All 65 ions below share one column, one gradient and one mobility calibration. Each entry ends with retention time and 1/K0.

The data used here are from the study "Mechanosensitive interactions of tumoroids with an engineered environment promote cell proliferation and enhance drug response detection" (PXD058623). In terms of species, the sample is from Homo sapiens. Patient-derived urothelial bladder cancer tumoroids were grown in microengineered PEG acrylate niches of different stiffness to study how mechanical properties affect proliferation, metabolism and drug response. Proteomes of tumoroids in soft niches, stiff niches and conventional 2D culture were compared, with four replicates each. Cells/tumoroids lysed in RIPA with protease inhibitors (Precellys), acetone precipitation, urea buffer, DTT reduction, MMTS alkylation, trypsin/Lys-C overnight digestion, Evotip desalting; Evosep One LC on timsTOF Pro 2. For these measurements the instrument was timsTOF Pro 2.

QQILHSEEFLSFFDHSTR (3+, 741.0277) RT 35.6 min; 1/K0 = 0.971
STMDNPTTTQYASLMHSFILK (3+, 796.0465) RT 37.7 min; 1/K0 = 0.997
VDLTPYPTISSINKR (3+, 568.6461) RT 26.5 min; 1/K0 = 0.878
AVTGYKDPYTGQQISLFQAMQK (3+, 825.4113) RT 32.9 min; 1/K0 = 1.014
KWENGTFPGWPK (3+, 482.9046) RT 27.4 min; 1/K0 = 0.777
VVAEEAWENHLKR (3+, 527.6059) RT 16.8 min; 1/K0 = 0.778
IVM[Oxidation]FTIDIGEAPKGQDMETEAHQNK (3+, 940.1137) RT 29.4 min; 1/K0 = 1.067
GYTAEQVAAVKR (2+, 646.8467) RT 11.5 min; 1/K0 = 0.918
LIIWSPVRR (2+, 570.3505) RT 27.3 min; 1/K0 = 0.908
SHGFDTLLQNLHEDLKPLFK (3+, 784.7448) RT 41.1 min; 1/K0 = 0.978
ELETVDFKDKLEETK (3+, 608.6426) RT 21.6 min; 1/K0 = 0.864
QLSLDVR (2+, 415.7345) RT 19.9 min; 1/K0 = 0.782
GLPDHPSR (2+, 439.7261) RT 7.1 min; 1/K0 = 0.756
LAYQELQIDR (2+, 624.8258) RT 24.0 min; 1/K0 = 0.898
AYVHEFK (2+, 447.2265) RT 9.8 min; 1/K0 = 0.797
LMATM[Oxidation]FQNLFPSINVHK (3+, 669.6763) RT 38.9 min; 1/K0 = 0.887
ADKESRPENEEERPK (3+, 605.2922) RT 4.9 min; 1/K0 = 0.821
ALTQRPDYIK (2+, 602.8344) RT 12.7 min; 1/K0 = 0.879
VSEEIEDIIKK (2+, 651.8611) RT 22.3 min; 1/K0 = 0.950
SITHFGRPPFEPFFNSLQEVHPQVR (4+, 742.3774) RT 35.2 min; 1/K0 = 1.025
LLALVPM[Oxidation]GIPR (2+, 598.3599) RT 34.2 min; 1/K0 = 0.905
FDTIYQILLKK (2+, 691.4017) RT 36.3 min; 1/K0 = 0.992
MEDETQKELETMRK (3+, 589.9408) RT 13.7 min; 1/K0 = 0.826
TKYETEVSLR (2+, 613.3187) RT 13.5 min; 1/K0 = 0.897
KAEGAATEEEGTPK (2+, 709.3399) RT 5.6 min; 1/K0 = 0.917
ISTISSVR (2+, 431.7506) RT 12.3 min; 1/K0 = 0.769
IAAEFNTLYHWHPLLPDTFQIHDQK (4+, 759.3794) RT 36.7 min; 1/K0 = 0.982
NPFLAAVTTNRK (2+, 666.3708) RT 21.5 min; 1/K0 = 0.993
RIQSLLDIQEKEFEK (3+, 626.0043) RT 27.1 min; 1/K0 = 0.871
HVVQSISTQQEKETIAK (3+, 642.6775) RT 10.2 min; 1/K0 = 0.898
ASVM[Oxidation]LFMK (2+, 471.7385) RT 25.7 min; 1/K0 = 0.779
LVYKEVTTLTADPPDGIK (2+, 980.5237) RT 26.5 min; 1/K0 = 1.166
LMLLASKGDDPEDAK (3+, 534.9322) RT 20.5 min; 1/K0 = 0.807
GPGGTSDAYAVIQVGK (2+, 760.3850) RT 23.5 min; 1/K0 = 0.978
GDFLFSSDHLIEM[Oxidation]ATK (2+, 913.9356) RT 33.6 min; 1/K0 = 1.159
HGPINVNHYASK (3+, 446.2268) RT 8.3 min; 1/K0 = 0.762
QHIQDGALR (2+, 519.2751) RT 7.9 min; 1/K0 = 0.799
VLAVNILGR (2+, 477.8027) RT 31.2 min; 1/K0 = 0.810
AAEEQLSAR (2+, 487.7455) RT 8.3 min; 1/K0 = 0.772
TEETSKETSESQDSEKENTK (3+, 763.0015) RT 4.9 min; 1/K0 = 0.922
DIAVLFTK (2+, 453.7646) RT 33.2 min; 1/K0 = 0.778
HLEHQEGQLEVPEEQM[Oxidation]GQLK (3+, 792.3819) RT 16.0 min; 1/K0 = 0.904
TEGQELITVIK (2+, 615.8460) RT 28.1 min; 1/K0 = 0.884
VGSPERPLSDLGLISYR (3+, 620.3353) RT 32.1 min; 1/K0 = 0.893
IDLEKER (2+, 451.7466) RT 9.4 min; 1/K0 = 0.793
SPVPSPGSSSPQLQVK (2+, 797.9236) RT 18.7 min; 1/K0 = 1.060
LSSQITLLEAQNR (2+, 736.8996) RT 27.2 min; 1/K0 = 0.986
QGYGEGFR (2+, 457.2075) RT 12.3 min; 1/K0 = 0.792
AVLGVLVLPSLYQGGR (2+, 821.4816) RT 41.9 min; 1/K0 = 1.047
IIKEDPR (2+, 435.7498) RT 6.5 min; 1/K0 = 0.809
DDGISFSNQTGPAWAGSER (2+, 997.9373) RT 29.3 min; 1/K0 = 1.119
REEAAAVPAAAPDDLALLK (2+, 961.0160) RT 30.6 min; 1/K0 = 1.148
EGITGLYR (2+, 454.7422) RT 20.2 min; 1/K0 = 0.764
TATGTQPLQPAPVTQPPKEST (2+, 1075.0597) RT 17.7 min; 1/K0 = 1.177
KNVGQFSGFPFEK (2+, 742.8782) RT 27.4 min; 1/K0 = 1.010
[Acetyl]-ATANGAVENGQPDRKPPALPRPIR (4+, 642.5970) RT 17.7 min; 1/K0 = 0.934
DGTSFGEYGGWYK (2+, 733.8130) RT 30.5 min; 1/K0 = 0.978
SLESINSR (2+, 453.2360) RT 10.7 min; 1/K0 = 0.772
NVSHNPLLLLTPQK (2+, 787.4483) RT 31.3 min; 1/K0 = 1.050
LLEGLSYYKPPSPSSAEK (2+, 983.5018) RT 26.5 min; 1/K0 = 1.182
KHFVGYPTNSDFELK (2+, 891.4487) RT 20.9 min; 1/K0 = 1.088
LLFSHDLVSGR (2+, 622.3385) RT 25.1 min; 1/K0 = 0.940
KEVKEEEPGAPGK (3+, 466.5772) RT 5.6 min; 1/K0 = 0.765
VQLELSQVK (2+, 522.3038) RT 29.0 min; 1/K0 = 0.837
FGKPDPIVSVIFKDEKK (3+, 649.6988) RT 28.5 min; 1/K0 = 0.974